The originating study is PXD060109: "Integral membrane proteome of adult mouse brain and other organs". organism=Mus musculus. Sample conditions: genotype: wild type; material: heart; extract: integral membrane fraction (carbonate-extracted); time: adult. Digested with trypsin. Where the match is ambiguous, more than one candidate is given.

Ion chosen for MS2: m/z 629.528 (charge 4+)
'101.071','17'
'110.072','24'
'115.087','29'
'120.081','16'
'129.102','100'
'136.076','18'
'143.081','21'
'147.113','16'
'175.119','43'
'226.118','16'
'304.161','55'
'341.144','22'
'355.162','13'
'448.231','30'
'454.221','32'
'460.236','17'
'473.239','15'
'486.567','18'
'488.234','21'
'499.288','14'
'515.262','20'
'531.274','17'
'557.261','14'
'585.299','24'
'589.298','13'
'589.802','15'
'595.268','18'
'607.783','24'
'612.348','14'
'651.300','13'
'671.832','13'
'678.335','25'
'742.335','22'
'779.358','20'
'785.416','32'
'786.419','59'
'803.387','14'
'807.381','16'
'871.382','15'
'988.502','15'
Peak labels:
immonium Q: 101.071
immonium H: 110.072
a2: 115.087
immonium F: 120.081
immonium Y: 136.076
b2: 143.081
y1: 175.119
y3: 448.231
y11^3: 486.567
b5: 488.234
y8^2: 557.261
y4: 595.268
y9^2: 607.783
b6: 651.300
y10^2: 671.832
y5-CH4SO: 678.335
y5: 742.335
b8: 779.358
y6-CH4SO: 807.381
y6: 871.382
Interpretation: AAAHHYGAQC(+47.98)DKTNKEFM(+15.99)LC(+57.02)R
Assignment confidence: 85%
Other candidates: other (prob. 15%)
Modifications: trioxidation on C10, oxidation on M18 and carbamidomethylation on C20
Theoretical neutral mass: 2514.0838 Da
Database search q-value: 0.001
Precursor neutral mass: 2514.083 Da